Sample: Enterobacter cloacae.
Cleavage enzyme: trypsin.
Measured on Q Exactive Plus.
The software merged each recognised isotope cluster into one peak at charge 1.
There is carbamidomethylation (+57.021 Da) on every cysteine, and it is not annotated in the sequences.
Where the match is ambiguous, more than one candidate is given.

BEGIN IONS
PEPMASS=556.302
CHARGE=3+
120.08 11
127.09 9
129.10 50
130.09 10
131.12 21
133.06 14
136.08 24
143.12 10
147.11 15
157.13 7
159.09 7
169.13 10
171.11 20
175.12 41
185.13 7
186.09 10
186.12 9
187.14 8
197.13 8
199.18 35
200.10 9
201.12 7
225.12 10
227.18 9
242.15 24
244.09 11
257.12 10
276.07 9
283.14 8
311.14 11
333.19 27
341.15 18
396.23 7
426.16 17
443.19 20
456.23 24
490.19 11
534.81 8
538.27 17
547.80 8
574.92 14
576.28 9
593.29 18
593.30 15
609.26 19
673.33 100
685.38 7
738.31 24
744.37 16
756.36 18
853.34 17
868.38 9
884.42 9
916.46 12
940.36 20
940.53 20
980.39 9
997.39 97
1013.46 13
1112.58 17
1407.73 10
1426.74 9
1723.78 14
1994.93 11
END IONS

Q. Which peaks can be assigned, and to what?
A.
mz,ion
147.11,y1
333.19,y2
576.28,y5
673.33,y6
744.37,y7
916.46,y9
1112.58,y11
242.15,b2
129.10,y1-H2O
130.09,y1-NH3
1407.73,y14-H2O
225.12,b2-NH3
244.09,internal-AGD
341.15,internal-PAGD
159.09,immonium W

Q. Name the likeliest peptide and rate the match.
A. LQQGKPVTAAPAGDWK [99%]

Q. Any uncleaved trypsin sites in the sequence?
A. No missed cleavages.

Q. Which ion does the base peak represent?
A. That's y6 at m/z 673.33, in other words the last 6 residues (PAGDWK), charge 1+.

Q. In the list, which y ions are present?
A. y1, y2, y5, y6, y7, y9 and y11.

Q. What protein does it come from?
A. Sulfurtransferase (HWQ14_18430, A0A7H8UI25), residues 154 to 169; it is shared, with other genes numbering 1.